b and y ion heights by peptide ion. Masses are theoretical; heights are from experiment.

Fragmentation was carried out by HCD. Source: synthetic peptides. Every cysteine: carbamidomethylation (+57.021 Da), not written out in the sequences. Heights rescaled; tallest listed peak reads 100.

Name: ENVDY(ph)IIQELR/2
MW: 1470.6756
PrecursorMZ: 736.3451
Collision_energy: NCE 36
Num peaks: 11
175.1190 54 y1
244.0928 56 b2
288.2030 40 y2
417.2456 37 y3
545.3042 69 y4
658.3882 100 y5
701.2178 3 b5
771.4723 66 y6
1014.5020 48 y7
1129.5289 87 y8
1228.5973 24 y9

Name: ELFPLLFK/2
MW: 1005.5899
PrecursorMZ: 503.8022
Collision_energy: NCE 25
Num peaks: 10
147.1128 4 y1
243.1339 17 b2
294.1812 12 y2
309.2047 38 y5++
382.7389 29 y6++
390.2024 1 b3
407.2653 9 y3
520.3494 8 y4
617.4021 100 y5
764.4705 35 y6

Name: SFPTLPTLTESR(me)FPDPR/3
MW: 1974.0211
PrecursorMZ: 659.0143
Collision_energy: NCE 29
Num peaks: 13
175.1190 3 y1
235.1077 12 b2
272.1717 100 y2
433.2082 1 b4
444.7379 3 y7++
546.2922 3 b5
559.7831 1 y9++
666.8489 3 y11++
715.3754 74 y12++
771.9174 19 y13++
822.4412 16 y14++
857.4767 2 b8
870.9676 47 y15++

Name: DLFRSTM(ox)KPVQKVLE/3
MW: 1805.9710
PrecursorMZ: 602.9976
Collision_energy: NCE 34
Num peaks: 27
148.0604 91 y1
229.1183 33 b2
261.1445 100 y2
360.2129 3 y3
360.6874 3 b6++
406.7475 64 y7++
470.7949 8 y8++
488.3079 29 y4
532.2878 26 b4
544.3126 3 y9++
546.7789 9 b9++
596.3132 9 b10++
616.3665 32 y5
619.3198 14 b5
660.3425 18 b11++
715.4349 21 y6
716.4030 27 y12++
720.3675 36 b6
724.3900 83 b12++
773.9241 44 b13++
789.9373 9 y13++
812.4876 74 y7
830.4662 12 b14++
867.4029 65 b7
940.5826 8 y8
995.4979 35 b8
1191.6190 5 b10

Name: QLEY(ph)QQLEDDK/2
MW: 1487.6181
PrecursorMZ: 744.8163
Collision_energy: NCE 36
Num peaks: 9
147.1128 62 y1
242.1499 34 b2
262.1397 100 y2
377.1667 72 y3
506.2093 69 y4
619.2933 62 y5
747.3519 10 y6
875.4105 10 y7
1118.4402 25 y8

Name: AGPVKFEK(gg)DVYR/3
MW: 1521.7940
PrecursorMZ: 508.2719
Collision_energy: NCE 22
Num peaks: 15
129.0659 26 b2
325.1870 5 b4
338.1823 11 y2
397.7114 11 y5++
437.2507 21 y3
486.2691 16 b8++
535.7669 5 y7++
543.7825 11 b9++
552.2776 26 y4
593.3168 5 b10++
599.8144 42 y8++
649.3486 37 y9++
697.8750 100 y10++
726.3857 42 y11++
729.3930 5 b7

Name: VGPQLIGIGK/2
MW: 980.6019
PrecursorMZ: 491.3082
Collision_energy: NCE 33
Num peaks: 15
147.1128 9 y1
157.0972 8 b2
204.1343 32 y2
317.2183 7 y3
364.7369 1 y7++
374.2398 38 y4
382.2085 2 b4
413.2633 100 y8++
441.7740 13 y9++
487.3239 33 y5
495.2926 3 b5
600.4079 48 y6
728.4665 26 y7
825.5193 13 y8
882.5407 21 y9

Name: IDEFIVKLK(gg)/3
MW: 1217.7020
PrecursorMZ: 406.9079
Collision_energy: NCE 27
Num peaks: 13
229.1183 45 b2
261.1557 29 y1
357.7473 2 y5++
358.1609 21 b3
374.2398 26 y2
431.2815 8 y6++
502.3347 43 y3
505.2293 35 b4
601.4032 100 y4
618.3134 5 b5
714.4872 46 y5
845.4767 4 b7
861.5557 29 y6

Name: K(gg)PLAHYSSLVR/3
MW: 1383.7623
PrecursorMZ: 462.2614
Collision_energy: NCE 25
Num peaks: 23
175.1190 7 y1
274.1874 2 y2
331.1927 39 b5++
340.1979 4 b2
362.7030 9 y6++
387.2714 3 y3
412.7243 14 b6++
431.2325 15 y7++
453.2820 3 b3
466.7511 14 y8++
474.3035 22 y4
499.7563 2 b8++
523.2931 17 y9++
524.3191 15 b4
556.2984 4 b9++
561.3355 70 y5
571.8195 100 y10++
605.8326 2 b10++
661.3780 29 b5
724.3988 50 y6
861.4577 6 y7
932.4948 4 y8
1045.5789 2 y9

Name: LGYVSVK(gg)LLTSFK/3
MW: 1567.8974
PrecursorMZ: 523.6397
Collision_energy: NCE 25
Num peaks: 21
147.1128 13 y1
171.1128 19 b2
294.1812 4 y2
334.1761 24 b3
381.2133 19 y3
433.2445 10 b4
475.7871 35 y7++
482.2609 70 y4
520.2766 6 b5
525.3213 12 y8++
568.8373 44 y9++
595.3450 55 y5
618.3715 38 y10++
699.9032 55 y11++
708.4291 55 y6
728.4139 100 y12++
861.4828 16 b7
950.5670 19 y7
974.5670 17 b8
1049.6354 8 y8
1136.6674 20 y9

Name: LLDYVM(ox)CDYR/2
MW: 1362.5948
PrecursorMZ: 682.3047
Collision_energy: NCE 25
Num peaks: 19
175.1190 4 y1
227.1754 41 b2
338.1823 22 y2
342.2024 38 b3
430.1755 6 y6++
453.2092 4 y3
505.2657 9 b4
511.7072 9 y7++
569.2206 15 y8++
604.3341 6 b5
613.2399 18 y4
625.7626 12 y9++
751.3695 2 b6
760.2753 55 y5
859.3437 41 y6
1022.4070 31 y7
1026.4271 5 b8
1137.4340 100 y8
1250.5181 8 y9

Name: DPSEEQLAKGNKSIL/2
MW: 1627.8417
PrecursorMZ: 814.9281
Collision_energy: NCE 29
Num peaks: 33
132.1019 2 y1
213.0870 18 b2
245.1860 7 y2
300.1190 21 b3
332.2180 2 y3
429.1616 18 b4
460.3130 8 y4
536.3297 1 y10++
558.2042 28 b5
574.3559 2 y5
585.2753 2 b11++
600.8510 4 y11++
631.3774 19 y6
649.3228 11 b12++
665.3723 6 y12++
686.2628 26 b6
692.8388 57 b13++
708.8883 13 y13++
749.3808 41 b14++
757.4147 100 y14++
759.4723 22 y7
799.3469 28 b7
830.5094 28 y8
870.3840 18 b8
943.5935 14 y9
998.4789 4 b9
1055.5004 2 b10
1071.6521 9 y10
1169.5433 7 b11
1200.6947 11 y11
1297.6383 4 b12
1329.7373 3 y12
1416.7693 3 y13

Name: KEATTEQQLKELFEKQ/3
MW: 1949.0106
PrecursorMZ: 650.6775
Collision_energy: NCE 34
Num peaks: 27
147.0764 100 y1
258.1448 19 b2
275.1714 34 y2
329.1819 6 b3
394.6929 4 b7++
404.2140 8 y3
430.2296 4 b4
531.2773 4 b5
551.2824 9 y4
643.8329 9 b11++
660.3199 13 b6
664.3665 8 y5
700.3750 8 b12++
710.3776 2 y11++
760.9014 2 y12++
773.9092 6 b13++
788.3785 9 b7
793.4091 8 y6
811.4252 6 y13++
838.4305 8 b14++
846.9438 8 y14++
902.4780 9 b15++
911.4651 4 y15++
916.4371 9 b8
921.5040 8 y7
1029.5211 11 b9
1034.5880 4 y8

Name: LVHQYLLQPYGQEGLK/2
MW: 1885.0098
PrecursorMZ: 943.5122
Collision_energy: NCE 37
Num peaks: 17
147.1128 19 y1
260.1969 3 y2
317.2183 22 y3
350.2187 70 b3
446.2609 17 y4
478.2773 32 b4
631.3409 33 y6
641.3406 30 b5
754.4246 17 b6
794.4043 8 y7
867.5087 12 b7
891.4570 100 y8
995.5673 7 b8
1019.5156 3 y9
1132.5997 9 y10
1245.6837 7 y11
1408.7471 12 y12